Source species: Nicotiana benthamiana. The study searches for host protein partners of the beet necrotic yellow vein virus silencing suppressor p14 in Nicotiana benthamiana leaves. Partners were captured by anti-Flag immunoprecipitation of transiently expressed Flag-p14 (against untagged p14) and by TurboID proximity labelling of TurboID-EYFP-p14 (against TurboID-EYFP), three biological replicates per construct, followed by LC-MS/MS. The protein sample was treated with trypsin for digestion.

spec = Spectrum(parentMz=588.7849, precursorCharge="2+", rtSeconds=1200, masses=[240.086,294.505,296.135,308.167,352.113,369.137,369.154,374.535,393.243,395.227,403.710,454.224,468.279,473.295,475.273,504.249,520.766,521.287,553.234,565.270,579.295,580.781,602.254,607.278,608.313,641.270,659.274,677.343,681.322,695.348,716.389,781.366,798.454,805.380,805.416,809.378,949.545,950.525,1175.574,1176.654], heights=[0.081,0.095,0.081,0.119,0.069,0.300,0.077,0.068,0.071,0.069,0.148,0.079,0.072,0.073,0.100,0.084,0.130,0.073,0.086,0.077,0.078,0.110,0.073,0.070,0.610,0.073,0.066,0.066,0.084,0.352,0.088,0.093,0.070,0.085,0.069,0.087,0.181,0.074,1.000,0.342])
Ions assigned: 521.287 y4, 608.313 y5, 695.348 y6, 369.137 b3, 504.249 y4-NH3, 677.343 y6-H2O, 352.113 b3-NH3
Match: [Gln->pyro-Glu]-QEQLSSQFAR (prob. 0.90)
Molecular formula: C50H77N15O18 | Precursor error: -1.6 ppm | Explained intensity: 28% | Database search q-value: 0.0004 | Measured neutral mass: 1175.555 Da